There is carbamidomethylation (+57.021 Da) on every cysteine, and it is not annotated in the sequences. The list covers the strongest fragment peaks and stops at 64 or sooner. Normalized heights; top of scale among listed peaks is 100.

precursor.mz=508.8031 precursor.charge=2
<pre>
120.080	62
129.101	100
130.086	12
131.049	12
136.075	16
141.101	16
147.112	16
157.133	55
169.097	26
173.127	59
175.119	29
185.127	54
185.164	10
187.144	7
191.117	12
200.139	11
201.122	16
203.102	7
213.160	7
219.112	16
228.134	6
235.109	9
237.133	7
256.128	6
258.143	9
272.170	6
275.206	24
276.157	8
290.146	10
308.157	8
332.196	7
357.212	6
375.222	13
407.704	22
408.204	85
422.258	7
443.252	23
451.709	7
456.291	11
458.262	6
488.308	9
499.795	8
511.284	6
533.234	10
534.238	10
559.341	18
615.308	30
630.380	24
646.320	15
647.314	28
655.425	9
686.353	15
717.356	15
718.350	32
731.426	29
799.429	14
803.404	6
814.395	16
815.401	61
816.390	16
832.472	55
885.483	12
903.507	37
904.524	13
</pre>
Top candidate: IATTAALVEK
Estimated probability: 0.99
Calculated mass: 1015.5914 Da; Precursor error: +0.3 ppm; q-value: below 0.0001; Protein: TPR_MLP1_2 domain-containing protein (npp-21, Q5WRT9); Precursor neutral mass: 1015.592 Da; Order not shown by the fragments: none
What each peak is: y(1)+ 147.112; y(2)+ 276.157; y(3)+ 375.222; y(4)+ 488.308; y(5)+ 559.341; y(6)+ 630.380; y(7)+ 731.426; y(8)+ 832.472; y(9)+ 903.507; b(2)+ 185.127; b(5)+ 458.262; y(1)-H2O+ 129.101; y(1)-NH3+ 130.086; y(2)-H2O+ 258.143; y(3)-H2O+ 357.212; y(9)-H2O++ 443.252; b(6)-H2O+ 511.284; a(2)+ 157.133; precursor-H2O++ 499.795

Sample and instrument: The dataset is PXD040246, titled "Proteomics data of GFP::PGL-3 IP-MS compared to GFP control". The biological material was derived from Caenorhabditis elegans. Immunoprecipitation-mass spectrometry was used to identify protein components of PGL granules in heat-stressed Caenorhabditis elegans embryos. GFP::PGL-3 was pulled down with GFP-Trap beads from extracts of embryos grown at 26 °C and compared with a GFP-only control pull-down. Conditions of this sample: material: embryos; treatment: heat stress (26 °C); extract: GFP-Trap immunoprecipitation. The protein sample was treated with trypsin for digestion. The spectra come from Orbitrap Exploris 480, and fragmentation was by HCD.